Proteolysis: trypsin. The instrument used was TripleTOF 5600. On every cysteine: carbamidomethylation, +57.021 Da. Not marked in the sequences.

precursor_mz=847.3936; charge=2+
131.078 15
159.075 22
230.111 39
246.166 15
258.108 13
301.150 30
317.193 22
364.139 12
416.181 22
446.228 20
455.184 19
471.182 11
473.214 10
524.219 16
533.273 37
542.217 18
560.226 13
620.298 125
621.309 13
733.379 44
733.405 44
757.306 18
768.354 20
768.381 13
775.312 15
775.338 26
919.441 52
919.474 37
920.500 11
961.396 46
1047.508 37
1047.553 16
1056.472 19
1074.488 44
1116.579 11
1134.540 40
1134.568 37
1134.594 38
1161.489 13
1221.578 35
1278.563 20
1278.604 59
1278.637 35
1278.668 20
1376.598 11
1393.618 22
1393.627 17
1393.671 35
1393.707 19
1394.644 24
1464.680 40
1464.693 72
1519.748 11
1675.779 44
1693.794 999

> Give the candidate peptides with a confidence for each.
SAAADGSSQWISSEAAR
Est. probability: 0.99

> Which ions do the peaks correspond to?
{"b2": 159.08, "b3": 230.11, "int(AAD)": 258.11, "b4": 301.15, "y3": 317.19, "b5": 416.18, "y4": 446.23, "b6-H2O": 455.18, "y5": 533.27, "b7-H2O": 542.22, "b7": 560.23, "y6": 620.30, "y7": 733.38, "b9-H2O": 757.31, "y15++": 768.35, "b9": 775.31, "y8": 919.47, "b10": 961.40, "y9": 1047.51, "b11-H2O": 1056.47, "b11": 1074.49, "y10": 1134.54, "b12": 1161.49, "y11": 1221.58, "y12": 1278.60, "y13-NH3": 1376.60, "y13": 1393.63, "y14": 1464.68}